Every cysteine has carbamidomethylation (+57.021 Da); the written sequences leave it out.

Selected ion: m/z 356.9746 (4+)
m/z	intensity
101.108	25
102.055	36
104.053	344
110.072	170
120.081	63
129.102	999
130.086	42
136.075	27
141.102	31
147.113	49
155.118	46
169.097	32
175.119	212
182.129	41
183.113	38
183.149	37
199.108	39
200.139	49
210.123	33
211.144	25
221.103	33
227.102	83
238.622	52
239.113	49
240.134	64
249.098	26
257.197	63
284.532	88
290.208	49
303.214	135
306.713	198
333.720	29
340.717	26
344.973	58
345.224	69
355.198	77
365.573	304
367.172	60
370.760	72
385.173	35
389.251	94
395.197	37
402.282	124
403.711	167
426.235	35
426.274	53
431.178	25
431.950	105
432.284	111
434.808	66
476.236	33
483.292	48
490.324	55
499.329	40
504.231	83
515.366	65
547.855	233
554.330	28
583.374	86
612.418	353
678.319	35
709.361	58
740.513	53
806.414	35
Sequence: MKAPEKKPLVKR - confident
Mods: none; Calculated mass: 1423.8697 Da; Precursor mass error: -0.3 ppm; Intensity explained: 55%; Order not shown by the fragments: none
Annotation: 175.119 [y1]; 303.214 [y2]; 402.282 [y3]; 515.366 [y4]; 612.418 [y5]; 306.713 [y5++]; 740.513 [y6]; 370.760 [y6++]; 434.808 [y7++]; 290.208 [y7+++]; 499.329 [y8++]; 547.855 [y9++]; 365.573 [y9+++]; 583.374 [y10++]; 389.251 [y10+++]; 431.950 [y11+++]; 490.324 [y8-H2O++]; 141.102 [AP-CO internal]; 169.097 [AP internal]; 183.149 [PL-CO internal]; 199.108 [PE-CO internal]; 200.139 [KA internal]; 211.144 [PL internal]; 227.102 [PE internal]; 257.197 [KK internal]; 355.198 [PEK internal]; 426.235 [KAPE internal]; 483.292 [PEKK internal]; 101.108 [imm K]; 102.055 [imm E]; 104.053 [imm M]; 432.284 [y11+++ M+1]

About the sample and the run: The material is from Homo sapiens. The digest was prepared with trypsin. Tandem mass spectra were obtained by HCD.